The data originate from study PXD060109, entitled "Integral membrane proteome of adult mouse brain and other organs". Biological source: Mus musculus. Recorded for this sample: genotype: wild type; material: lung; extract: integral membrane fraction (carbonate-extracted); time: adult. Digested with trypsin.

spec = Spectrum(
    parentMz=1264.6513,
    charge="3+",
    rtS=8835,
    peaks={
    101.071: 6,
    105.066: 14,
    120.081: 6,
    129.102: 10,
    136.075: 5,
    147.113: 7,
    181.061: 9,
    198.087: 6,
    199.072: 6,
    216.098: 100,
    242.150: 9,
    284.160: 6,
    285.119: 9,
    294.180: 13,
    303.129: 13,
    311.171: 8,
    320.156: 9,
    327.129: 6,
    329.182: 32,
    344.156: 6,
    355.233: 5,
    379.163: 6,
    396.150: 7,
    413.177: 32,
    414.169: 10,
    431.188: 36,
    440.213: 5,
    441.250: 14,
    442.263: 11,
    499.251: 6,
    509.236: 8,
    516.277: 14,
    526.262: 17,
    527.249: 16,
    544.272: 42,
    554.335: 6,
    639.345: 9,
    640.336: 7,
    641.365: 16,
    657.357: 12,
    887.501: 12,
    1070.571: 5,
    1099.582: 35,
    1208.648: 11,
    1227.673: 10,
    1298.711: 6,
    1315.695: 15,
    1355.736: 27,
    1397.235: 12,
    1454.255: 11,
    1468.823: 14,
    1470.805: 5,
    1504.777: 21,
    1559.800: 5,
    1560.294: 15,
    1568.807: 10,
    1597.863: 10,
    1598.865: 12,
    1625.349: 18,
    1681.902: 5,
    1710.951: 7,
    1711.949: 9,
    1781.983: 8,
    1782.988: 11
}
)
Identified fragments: 101.071 imm(Q), 120.081 imm(F), 129.102 y1-H2O, 136.075 imm(Y), 147.113 y1, 198.087 b2-H2O, 199.072 b2-NH3, 216.098 b2, 242.150 internal-QI, 285.119 b3-H2O, 294.180 y2, 303.129 b3, 311.171 internal-SQI-H2O, 329.182 internal-SQI, 344.156 internal-QSQ, 355.233 internal-QIL, 379.163 internal-TNY, 413.177 b4-H2O, 431.188 b4, 441.250 y3, 442.263 internal-SQIL, 516.277 a5, 526.262 b5-H2O, 527.249 b5-NH3, 544.272 b5, 554.335 y4, 639.345 b6-H2O, 640.336 b6-NH3, 641.365 y5, 657.357 b6, 887.501 y7, 1099.582 y9, 1227.673 y10, 1298.711 y11, 1355.736 y12, 1468.823 y13, 1559.800 y27-NH3++, 1560.294 y27-NH3++ iso1, 1597.863 y14, 1598.865 y14 iso1, 1710.951 y15, 1711.949 y15 iso1, 1781.983 y16, 1782.988 y16 iso1
Peptide matches: {"SQSQILQTNYVDYLDELALEIGAKPDFVSLFFK": "99%"}
Modified residues: none; Elemental formula: C176H267N39O54; Bond coverage: 19 of 32; From protein: Dimethylaniline monooxygenase [N-oxide-forming] 2 (Fmo2, Q8K2I3); Location: 423-455